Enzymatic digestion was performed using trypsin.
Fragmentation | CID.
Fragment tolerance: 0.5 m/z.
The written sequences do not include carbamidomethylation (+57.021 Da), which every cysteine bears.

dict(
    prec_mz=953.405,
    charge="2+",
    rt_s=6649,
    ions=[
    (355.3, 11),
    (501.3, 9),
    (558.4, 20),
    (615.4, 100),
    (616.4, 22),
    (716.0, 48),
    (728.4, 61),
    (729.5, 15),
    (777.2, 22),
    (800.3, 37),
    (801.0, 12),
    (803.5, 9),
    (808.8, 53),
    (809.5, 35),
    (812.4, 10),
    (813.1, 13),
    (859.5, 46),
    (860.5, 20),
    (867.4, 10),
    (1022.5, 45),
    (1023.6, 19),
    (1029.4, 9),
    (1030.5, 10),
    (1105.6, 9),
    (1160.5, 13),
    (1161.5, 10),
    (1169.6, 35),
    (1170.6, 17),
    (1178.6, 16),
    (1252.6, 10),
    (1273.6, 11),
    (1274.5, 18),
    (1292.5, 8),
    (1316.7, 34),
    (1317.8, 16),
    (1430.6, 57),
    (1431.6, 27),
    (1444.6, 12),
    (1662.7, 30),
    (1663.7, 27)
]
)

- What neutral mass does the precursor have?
  1904.795 Da, calculated as (m/z − 1.00728) × 2.

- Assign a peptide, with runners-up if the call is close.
  SMAWNM(ox)M(ox)YMLGGGAEPK
Conf.: almost certain, 99%

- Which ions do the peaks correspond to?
  y3-H2O: 355.3
y5: 501.3
y6: 558.4
y7: 615.4
y7 M+1: 616.4
y13++: 716.0
y8: 728.4
y8 M+1: 729.5
y14++: 808.8
y9: 859.5
y9 M+1: 860.5
b7-NH3: 867.4
y10: 1022.5
y10 M+1: 1023.6
b8-H2O: 1029.4
b9-H2O: 1160.5
b9-H2O M+1: 1161.5
y11: 1169.6
y11 M+1: 1170.6
b9: 1178.6
b10-H2O: 1273.6
b10-NH3: 1274.5
y12: 1316.7
y12 M+1: 1317.8
y13: 1430.6
y13 M+1: 1431.6
b13-H2O: 1444.6
b15: 1662.7
b15 M+1: 1663.7

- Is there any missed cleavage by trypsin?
  No missed cleavages.

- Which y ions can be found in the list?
  y5, y6, y7, y8, y9, y10, y11, y12, y13 and y14.